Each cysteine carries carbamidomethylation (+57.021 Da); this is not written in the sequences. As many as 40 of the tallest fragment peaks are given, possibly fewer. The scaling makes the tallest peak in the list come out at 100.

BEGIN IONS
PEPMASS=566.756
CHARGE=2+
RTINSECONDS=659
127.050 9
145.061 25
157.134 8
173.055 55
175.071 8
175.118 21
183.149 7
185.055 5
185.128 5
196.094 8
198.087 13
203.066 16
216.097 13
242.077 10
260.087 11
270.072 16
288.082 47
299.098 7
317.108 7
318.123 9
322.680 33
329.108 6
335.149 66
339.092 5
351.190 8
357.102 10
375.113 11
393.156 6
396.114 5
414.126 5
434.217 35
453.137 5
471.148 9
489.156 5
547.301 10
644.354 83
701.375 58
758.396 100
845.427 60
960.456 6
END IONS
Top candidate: N[Deamidated]GDSGGPLVCR
Probability: 99%
Modifications: deamidation on N1
Calculated monoisotopic mass: 1131.4979 Da
Share of listed intensity explained: 87%
Bonds covered: 9 of 10
Species: Homo sapiens
Neutral mass: 1131.497 Da
Order not fixed by the main ion series: N1-G2
Matched peaks:
- a2, 145.061
- b2, 173.055
- DS-CO internal, 175.071
- y1, 175.118
- DS-H2O internal, 185.055
- DS internal, 203.066
- a3, 260.087
- b3-H2O, 270.072
- b3, 288.082
- GDSG internal, 317.108
- y2-NH3, 318.123
- y5²⁺, 322.680
- y2, 335.149
- y6²⁺, 351.190
- b4-H2O, 357.102
- b4, 375.113
- b5-H2O, 414.126
- y3, 434.217
- b6-H2O, 471.148
- b6, 489.156
- y4, 547.301
- y5, 644.354
- y6, 701.375
- y7, 758.396
- y8, 845.427
- y9, 960.456

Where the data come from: The biological source of the sample is Homo sapiens. How were the ions fragmented? By HCD.